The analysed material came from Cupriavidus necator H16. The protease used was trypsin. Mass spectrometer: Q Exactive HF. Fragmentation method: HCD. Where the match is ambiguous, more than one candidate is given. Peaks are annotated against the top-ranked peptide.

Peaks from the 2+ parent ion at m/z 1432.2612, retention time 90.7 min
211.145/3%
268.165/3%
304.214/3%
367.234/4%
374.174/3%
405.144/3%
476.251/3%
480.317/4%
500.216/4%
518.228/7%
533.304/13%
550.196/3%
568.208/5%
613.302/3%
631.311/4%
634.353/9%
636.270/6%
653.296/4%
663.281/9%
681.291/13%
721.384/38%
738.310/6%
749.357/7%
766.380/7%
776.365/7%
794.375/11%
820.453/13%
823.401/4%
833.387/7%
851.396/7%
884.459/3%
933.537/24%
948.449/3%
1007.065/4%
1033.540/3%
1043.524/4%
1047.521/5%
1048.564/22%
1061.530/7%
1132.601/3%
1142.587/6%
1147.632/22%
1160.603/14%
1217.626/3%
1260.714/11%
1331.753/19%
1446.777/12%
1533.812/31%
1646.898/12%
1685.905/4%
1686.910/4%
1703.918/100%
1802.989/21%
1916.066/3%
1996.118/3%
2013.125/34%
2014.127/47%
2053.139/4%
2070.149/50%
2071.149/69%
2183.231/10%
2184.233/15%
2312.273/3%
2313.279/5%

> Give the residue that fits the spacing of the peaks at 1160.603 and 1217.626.
The residue mass of glycine (G) is 57.021, which matches the gap of 57.023.

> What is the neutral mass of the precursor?
2862.508 Da, which is the difference m/z − 1.00728 multiplied by 2.

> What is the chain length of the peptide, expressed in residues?
It contains 28 residues.

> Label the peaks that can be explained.
* 533.30 = y5
* 634.35 = y6
* 721.38 = y7
* 820.45 = y8
* 933.54 = y9
* 1048.56 = y10
* 1147.63 = y11
* 1260.71 = y12
* 1331.75 = y13
* 1446.78 = y14
* 1533.81 = y15
* 1646.90 = y16
* 1703.92 = y17
* 1802.99 = y18
* 1916.07 = y19
* 2013.13 = y20
* 1007.07 = y20^2
* 2070.15 = y21
* 2183.23 = y22
* 2312.27 = y23
* 681.29 = b6
* 794.38 = b7
* 851.40 = b8
* 948.45 = b9
* 1061.53 = b10
* 1160.60 = b11
* 1217.63 = b12
* 1685.91 = y17-H2O
* 663.28 = b6-H2O
* 776.37 = b7-H2O
* 833.39 = b8-H2O
* 1043.52 = b10-H2O
* 1142.59 = b11-H2O
* 653.30 = a6
* 766.38 = a7
* 823.40 = a8
* 1033.54 = a10
* 1132.60 = a11
* 211.15 = int(PL)
* 268.17 = int(LGP)
* 367.23 = int(GPLV)
* 374.17 = int(MEL)
* 405.14 = int(GSME)
* 480.32 = int(PLVGL)
* 1686.91 = y17-H2O 13C
* 2014.13 = y20 13C
* 2071.15 = y21 13C
* 2184.23 = y22 13C
* 2313.28 = y23 13C

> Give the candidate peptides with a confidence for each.
LYGSMELGPLVGLSDAIVDLVSTGSTLR (99%)

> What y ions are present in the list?
y5, y6, y7, y8, y9, y10, y11, y12, y13, y14, y15, y16, y17, y18, y19, y20, y21, y22 and y23.

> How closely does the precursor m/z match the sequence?
Error in ppm: +1.0 (calculated m/z 1432.2597).

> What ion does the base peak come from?
What appears at m/z 1703.918 is y17, namely the last 17 residues (GLSDAIVDLVSTGSTLR), charge 1+.

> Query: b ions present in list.
b6, b7, b8, b9, b10, b11 and b12.